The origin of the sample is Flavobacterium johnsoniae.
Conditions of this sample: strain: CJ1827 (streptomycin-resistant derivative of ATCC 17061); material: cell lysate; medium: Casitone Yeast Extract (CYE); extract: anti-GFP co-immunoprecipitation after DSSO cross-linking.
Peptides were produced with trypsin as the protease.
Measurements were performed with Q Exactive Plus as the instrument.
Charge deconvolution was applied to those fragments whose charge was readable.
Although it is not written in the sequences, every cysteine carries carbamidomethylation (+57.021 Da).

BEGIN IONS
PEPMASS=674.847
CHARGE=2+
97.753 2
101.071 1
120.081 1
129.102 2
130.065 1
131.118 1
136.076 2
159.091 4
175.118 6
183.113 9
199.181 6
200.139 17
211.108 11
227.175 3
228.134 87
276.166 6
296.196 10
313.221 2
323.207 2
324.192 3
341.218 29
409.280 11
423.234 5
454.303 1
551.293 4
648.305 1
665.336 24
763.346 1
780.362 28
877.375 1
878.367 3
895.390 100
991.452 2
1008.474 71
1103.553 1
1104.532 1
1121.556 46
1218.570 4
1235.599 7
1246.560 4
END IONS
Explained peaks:
y9+	1008.47
y10+ +L	1121.56
y11+ +N	1235.60
b2+ +LN	228.13
b3+ +L	341.22
y1-H2O+	129.10
y9-NH3+	991.45
y10-H2O+	1103.55
y10-NH3+	1104.53
y11-NH3+	1218.57
b2-NH3+	211.11
b3-H2O+	323.21
b3-NH3+	324.19
a2+	200.14
a3+	313.22
Q immonium	101.07
Y immonium	136.08
ID: LNLNAYQQADAK
Assignment confidence: 85%
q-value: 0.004 | Organism: Flavobacterium johnsoniae